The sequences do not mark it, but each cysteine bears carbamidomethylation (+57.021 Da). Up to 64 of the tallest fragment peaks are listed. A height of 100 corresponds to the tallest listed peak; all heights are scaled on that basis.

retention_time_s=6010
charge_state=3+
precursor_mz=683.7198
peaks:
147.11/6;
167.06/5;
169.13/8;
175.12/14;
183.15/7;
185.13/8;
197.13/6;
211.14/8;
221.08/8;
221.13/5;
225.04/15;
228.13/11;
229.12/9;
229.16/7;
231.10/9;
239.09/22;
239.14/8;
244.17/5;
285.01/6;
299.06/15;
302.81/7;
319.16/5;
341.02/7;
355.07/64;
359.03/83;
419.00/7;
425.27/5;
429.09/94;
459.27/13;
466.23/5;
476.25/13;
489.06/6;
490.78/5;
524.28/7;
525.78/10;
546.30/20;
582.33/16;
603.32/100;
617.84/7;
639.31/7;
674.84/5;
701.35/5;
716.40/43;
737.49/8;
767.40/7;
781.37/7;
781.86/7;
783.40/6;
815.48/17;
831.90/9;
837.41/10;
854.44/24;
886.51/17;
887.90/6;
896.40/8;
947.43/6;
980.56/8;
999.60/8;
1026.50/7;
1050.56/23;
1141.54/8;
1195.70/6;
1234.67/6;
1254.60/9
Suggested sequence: LNIQADQAPVIAVLGSGGGLR 99%
Protein: Cytosolic phospholipase A2 gamma (Pla2g4c, Q64GA5) | Organism: Mus musculus | Precursor neutral mass: 2048.138 Da | Residues whose order the peaks leave open: L1-N2, I3-Q7, P9-V10, G17-L20
Peak labels: 175.12: y1 | 459.27: y5 | 546.30: y6 | 603.32: y7 | 716.40: y8 | 815.48: y9 | 886.51: y10 | 999.60: y11 | 1195.70: y13 | 228.13: b2 | 783.40: b7 | 854.44: b8 | 1050.56: b10 | 1234.67: b12 | 837.41: b8-NH3

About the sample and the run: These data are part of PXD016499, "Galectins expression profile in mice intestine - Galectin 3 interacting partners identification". Sample species: Mus musculus. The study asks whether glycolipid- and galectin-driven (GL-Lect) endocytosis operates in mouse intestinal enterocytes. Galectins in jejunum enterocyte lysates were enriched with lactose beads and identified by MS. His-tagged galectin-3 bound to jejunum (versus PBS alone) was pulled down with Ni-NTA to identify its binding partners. Protein cleavage by trypsin. The data were collected using HCD fragmentation.